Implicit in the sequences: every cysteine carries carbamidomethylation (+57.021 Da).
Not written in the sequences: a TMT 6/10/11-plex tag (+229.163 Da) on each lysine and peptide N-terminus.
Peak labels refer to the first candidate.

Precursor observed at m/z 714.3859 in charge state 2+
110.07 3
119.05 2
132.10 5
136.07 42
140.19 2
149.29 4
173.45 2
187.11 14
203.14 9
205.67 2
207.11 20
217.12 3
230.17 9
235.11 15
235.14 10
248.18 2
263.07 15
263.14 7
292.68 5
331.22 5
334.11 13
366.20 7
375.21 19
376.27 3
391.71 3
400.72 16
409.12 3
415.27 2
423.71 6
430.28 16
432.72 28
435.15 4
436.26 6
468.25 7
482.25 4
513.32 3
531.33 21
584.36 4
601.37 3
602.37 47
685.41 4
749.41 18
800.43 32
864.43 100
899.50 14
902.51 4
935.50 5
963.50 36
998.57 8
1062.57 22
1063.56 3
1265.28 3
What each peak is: {"y1": 132.10, "y2": 203.14, "y3": 366.20, "b1": 331.22, "b2": 430.28, "b3": 531.33, "b4": 602.37, "b5": 749.41, "b6": 864.43, "b7": 963.50, "b8": 1062.57, "b3-H2O": 513.32, "b4-H2O": 584.36, "b5-CH4SO": 685.41, "b6-CH4SO": 800.43, "b7-CH4SO": 899.50, "b8-CH4SO": 998.57, "a7": 935.50, "internal-YA-CO": 207.11, "internal-YA": 235.11, "internal-VY-CO": 235.14, "internal-M(ox)D": 263.07, "internal-VY": 263.14, "internal-AM(ox)D": 334.11, "internal-TAM(ox)D": 435.15, "imm(Y)": 136.07, "whole tag": 230.17}
Leading candidate: TVTAM(ox)DVVYAL, 0.99
Modified residues: oxidation on M5; Precursor mass error: -0.6 ppm; Share of listed intensity explained: 77%; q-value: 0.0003; Neutral mass: 1426.757 Da; Peptide ends: one end was not made by the enzyme; Order not shown by the fragments: none

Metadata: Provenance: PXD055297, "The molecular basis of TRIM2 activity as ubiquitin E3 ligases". The study covers Homo sapiens and Mus musculus. Conditions of this sample: method: TMT isobaric labelling, high pH reversed-phase fractionation, nanoLC-MS/MS DDA; fraction: fraction 10. Proteolysis: trypsin. The fragmentation method was HCD.